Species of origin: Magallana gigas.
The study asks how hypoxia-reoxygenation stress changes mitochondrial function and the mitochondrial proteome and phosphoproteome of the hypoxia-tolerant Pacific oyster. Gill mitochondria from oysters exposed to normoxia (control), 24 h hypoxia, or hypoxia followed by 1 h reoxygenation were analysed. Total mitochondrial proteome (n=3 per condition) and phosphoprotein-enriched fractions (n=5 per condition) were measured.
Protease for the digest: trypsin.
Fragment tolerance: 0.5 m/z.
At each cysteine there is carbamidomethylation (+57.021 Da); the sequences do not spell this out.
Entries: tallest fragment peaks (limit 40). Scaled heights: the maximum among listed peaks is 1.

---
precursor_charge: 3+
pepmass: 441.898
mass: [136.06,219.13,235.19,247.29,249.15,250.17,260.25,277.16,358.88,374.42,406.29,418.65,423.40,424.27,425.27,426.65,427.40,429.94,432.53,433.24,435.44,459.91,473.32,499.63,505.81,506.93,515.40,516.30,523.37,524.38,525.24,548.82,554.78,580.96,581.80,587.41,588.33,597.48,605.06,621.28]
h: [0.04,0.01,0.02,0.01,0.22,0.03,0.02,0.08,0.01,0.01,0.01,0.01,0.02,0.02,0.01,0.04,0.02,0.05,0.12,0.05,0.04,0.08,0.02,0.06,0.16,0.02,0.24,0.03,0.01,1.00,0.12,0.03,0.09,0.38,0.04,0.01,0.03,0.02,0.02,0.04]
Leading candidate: YLESDKDVNIK
Chance of being right: 99%
Molecular formula: C58H94N14O21 | Share of listed intensity explained: 62% | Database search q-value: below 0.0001 | Precursor neutral mass: 1322.672 Da
Marked peaks:
249.15 → a2+
277.16 → b2+
459.91 → y8++
515.40 → y9-H2O++
524.38 → y9++
580.96 → y10++
588.33 → y5+